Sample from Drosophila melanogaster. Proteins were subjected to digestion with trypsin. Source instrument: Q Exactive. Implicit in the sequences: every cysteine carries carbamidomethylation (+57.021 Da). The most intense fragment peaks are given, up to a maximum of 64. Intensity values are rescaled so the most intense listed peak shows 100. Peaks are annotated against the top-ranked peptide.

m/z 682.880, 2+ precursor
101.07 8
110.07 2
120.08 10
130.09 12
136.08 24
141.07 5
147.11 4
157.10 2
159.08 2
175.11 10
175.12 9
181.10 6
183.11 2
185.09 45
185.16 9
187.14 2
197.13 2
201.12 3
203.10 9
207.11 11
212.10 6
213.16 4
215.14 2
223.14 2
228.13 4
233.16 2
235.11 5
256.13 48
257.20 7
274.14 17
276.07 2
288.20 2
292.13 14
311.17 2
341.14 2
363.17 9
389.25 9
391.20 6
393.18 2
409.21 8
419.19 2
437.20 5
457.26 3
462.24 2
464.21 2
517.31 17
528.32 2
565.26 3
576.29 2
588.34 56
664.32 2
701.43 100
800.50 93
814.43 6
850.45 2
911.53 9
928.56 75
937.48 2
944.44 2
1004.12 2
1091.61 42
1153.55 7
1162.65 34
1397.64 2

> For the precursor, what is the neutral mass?
It is 1363.745 Da, since (m/z − 1.00728) × 2 gives that value.

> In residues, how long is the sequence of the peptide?
A total of 12 residues.

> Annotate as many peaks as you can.
imm(Q): 101.07
imm(Y): 136.08
a2: 175.11
y1: 175.12
b2-H2O: 185.09
VL-CO internal: 185.16
TL-CO internal: 187.14
TL-H2O internal: 197.13
b2: 203.10
AY-CO internal: 207.11
VL internal: 213.16
TL internal: 215.14
QV internal: 228.13
AY internal: 235.11
b3-H2O: 256.13
b3: 274.14
y2: 288.20
YQ internal: 292.13
AYQ internal: 363.17
y3: 389.25
YQV internal: 391.20
a4: 409.21
b4-H2O: 419.19
b4: 437.20
TAYQ internal: 464.21
y4: 517.31
b5: 565.26
y5: 588.34
y6: 701.43
y7: 800.50
y8-NH3: 911.53
y8: 928.56
y9: 1091.61
y10: 1162.65

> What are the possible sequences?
{"TTAYQVLAQTLR": "99%"}

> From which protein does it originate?
Dynein, axonemal, heavy chain 3, isoform D (Dnah3, Q9VZ77), residues 1946 to 1957.

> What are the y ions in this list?
y1, y2, y3, y4, y5, y6, y7, y8, y9 and y10.